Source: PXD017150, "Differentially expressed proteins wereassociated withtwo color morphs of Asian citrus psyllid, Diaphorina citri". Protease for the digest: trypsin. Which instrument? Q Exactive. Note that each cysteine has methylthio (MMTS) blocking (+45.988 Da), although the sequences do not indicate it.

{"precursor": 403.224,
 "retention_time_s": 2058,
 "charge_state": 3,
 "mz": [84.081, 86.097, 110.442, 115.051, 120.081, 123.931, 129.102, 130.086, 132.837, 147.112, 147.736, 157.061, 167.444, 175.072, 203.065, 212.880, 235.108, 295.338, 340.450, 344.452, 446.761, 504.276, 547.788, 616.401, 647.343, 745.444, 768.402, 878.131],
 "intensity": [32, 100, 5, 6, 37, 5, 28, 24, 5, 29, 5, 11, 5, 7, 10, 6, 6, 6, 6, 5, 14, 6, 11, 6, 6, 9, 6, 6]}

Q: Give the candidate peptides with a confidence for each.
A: LSDFEKELVK
Reliability: firm

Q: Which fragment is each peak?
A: 84.081: K-NH3 immonium; 86.097: L/I immonium; 120.081: F immonium; 129.102: y1-H2O; 130.086: y1-NH3; 147.112: y1; 175.072: int. SD-CO; 203.065: int. SD; 446.761: y7^2+; 504.276: y8^2+; 547.788: y9^2+; 616.401: y5; 745.444: y6

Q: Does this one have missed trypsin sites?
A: Cleavage was missed after K6, for a total of 1.